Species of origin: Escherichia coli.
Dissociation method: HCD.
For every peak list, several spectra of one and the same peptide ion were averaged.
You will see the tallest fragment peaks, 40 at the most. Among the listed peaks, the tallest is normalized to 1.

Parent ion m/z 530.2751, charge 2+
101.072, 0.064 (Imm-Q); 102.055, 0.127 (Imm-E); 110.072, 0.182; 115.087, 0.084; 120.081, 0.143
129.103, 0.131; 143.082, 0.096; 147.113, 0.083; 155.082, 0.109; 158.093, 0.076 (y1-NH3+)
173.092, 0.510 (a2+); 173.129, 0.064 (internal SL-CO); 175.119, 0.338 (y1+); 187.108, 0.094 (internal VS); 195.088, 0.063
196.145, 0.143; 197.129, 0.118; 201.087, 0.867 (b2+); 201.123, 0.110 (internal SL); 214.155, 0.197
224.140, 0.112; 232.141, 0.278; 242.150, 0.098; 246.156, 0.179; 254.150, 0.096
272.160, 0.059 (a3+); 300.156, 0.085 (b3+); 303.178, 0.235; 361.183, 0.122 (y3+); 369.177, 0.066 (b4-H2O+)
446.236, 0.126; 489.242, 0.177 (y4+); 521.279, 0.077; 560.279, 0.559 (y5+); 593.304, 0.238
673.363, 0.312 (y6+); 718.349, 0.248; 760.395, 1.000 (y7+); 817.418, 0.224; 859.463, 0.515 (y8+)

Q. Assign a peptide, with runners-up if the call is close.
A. AEVSLAQGER
Assignment confidence: 99%
Next best: none found

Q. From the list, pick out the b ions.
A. b2 and b3.

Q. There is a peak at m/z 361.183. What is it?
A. You are looking at y3+ at m/z 361.183, which corresponds to the last 3 residues (GER), charge 1+.